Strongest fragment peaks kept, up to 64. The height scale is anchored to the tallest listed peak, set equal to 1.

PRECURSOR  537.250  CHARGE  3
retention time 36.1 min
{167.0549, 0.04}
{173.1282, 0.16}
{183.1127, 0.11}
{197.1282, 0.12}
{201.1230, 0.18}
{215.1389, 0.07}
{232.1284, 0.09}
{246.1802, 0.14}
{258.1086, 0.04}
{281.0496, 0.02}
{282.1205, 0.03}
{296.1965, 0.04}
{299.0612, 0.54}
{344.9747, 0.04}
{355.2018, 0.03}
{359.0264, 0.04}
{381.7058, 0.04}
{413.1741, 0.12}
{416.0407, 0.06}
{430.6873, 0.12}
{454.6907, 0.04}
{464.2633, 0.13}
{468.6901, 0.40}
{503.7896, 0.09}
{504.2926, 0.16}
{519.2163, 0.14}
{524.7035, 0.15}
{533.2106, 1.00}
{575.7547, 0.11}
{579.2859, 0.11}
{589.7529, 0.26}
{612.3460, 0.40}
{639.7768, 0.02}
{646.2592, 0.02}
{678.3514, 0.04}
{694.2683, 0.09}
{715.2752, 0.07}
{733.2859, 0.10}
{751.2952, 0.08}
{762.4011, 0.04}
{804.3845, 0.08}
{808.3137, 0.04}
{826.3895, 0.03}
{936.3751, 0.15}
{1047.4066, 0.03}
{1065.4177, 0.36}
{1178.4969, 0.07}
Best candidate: GSHSHGMGGQEIVTVN
Est. probability: 99%
PTMs: none; Explained intensity: 54%; Bond coverage: 8 of 15; Organism: Salmo salar; Cleavage: one end was not made by the enzyme
Annotation: int. VT-CO (173.1282); int. VT-H2O (183.1127); int. VT (201.1230); y2 (232.1284); int. QE (258.1086); b3 (282.1205); b10(2+) (468.6901); b11-NH3(2+) (524.7035); b11(2+) (533.2106); b12(2+) (589.7529); b7 (694.2683); b8-H2O (733.2859); b8 (751.2952); b9 (808.3137); b10 (936.3751); b11-H2O (1047.4066); b11 (1065.4177); b12 (1178.4969)

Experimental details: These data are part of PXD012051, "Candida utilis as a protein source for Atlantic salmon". Sample origin: Salmo salar. For digestion, trypsin was used. The spectra were recorded on Q Exactive.